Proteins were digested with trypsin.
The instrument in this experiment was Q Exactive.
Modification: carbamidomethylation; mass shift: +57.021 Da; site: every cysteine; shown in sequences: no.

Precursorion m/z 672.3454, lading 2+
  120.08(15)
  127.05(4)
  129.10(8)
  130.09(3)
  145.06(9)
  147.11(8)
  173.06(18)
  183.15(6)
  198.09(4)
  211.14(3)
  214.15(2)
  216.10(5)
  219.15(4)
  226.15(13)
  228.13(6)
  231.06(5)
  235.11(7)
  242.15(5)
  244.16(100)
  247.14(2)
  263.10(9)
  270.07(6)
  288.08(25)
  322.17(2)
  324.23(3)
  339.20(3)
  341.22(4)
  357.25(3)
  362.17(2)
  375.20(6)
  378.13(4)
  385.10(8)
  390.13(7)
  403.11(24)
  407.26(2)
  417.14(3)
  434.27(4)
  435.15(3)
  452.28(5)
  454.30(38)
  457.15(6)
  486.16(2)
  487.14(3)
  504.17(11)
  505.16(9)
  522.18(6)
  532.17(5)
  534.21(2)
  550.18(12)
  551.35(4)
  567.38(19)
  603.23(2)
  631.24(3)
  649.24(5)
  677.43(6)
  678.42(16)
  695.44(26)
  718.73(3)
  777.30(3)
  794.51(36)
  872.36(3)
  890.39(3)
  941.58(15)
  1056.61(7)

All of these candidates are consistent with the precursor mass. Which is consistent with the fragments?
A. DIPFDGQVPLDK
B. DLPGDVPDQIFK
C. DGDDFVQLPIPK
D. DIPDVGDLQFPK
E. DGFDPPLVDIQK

The answer is C.

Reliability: confident
Assignments: 120.08: imm(F) | 129.10: y1-H2O | 130.09: y1-NH3 | 145.06: a2 | 147.11: y1 | 173.06: b2 | 183.15: int LP-CO | 211.14: int LP | 214.15: int QL-CO | 219.15: int FV-CO | 226.15: y2-H2O | 228.13: int VQ | 231.06: int DD | 235.11: int DF-CO | 242.15: int QL | 244.16: y2 | 247.14: int FV | 263.10: int DF | 270.07: b3-H2O | 288.08: b3 | 324.23: int LPI | 339.20: int QLP | 341.22: int VQL | 357.25: y3 | 362.17: int DFV | 375.20: int FVQ | 378.13: int DDF | 385.10: b4-H2O | 403.11: b4 | 435.15: int GDDF | 452.28: int QLPI | 454.30: y4 | 522.18: a5 | 532.17: b5-H2O | 550.18: b5 | 567.38: y5 | 631.24: b6-H2O | 649.24: b6 | 678.42: y6-NH3 | 695.44: y6 | 777.30: b7 | 794.51: y7 | 890.39: b8 | 941.58: y8 | 1056.61: y9